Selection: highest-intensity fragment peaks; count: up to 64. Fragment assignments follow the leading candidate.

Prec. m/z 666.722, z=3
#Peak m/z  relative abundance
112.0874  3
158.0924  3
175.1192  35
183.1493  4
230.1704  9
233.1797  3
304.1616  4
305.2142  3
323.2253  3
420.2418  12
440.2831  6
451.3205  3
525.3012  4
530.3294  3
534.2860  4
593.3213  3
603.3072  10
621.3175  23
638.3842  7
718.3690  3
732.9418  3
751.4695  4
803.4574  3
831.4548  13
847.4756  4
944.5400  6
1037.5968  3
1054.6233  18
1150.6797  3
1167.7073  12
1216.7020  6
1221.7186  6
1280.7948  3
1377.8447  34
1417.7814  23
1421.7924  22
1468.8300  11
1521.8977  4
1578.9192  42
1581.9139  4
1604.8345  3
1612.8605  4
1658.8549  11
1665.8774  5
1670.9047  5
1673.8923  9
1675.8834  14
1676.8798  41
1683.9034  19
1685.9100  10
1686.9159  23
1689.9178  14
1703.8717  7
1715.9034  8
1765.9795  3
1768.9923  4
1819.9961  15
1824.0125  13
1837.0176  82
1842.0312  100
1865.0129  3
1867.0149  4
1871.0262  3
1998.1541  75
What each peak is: y1+ (451.3205) | y6+ (1054.6233) | y7+ (1167.7073) | y8+ (1280.7948) | y9+ (1377.8447) | y10++ (732.9418) | y11+ (1521.8977) | y12+ (1578.9192) | b1+ (420.2418) | b3+ (534.2860) | b4+ (621.3175) | b5+ (718.3690) | b6+ (831.4548) | b7+ (944.5400) | y6-NH3+ (1037.5968) | y7-NH3+ (1150.6797) | b4-H2O+ (603.3072) | a4+ (593.3213) | a6+ (803.4574) | precursor+ (1998.1541) | whole tag (305.2142)
Peptide call: (tmtpro)-DGGSPIINYVVQK(tmtpro)
P(correct): 99%
Modified residues: a TMTpro tag on the N-terminus and a TMTpro tag on K13 | Molecular formula: C78[13C]14H150N18[15N]4O26 | Calculated mass: 1997.1443 Da | Intensity explained: 33% | Cleavages seen: 8 of 12 | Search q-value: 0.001 | From protein: Titin (TTN, Q8WZ42) | Measured neutral mass: 1997.144 Da | Peptide ends: one end was not made by the enzyme | Residues whose order the peaks leave open: N8-Q12

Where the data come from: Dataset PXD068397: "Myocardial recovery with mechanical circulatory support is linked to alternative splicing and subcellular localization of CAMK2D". Derived from Homo sapiens. Proteins were proteolysed with trypsin. Measurements were performed with Q Exactive HF-X as the instrument. Processing: isotope clusters collapsed and converted to charge 1; other peaks left as measured.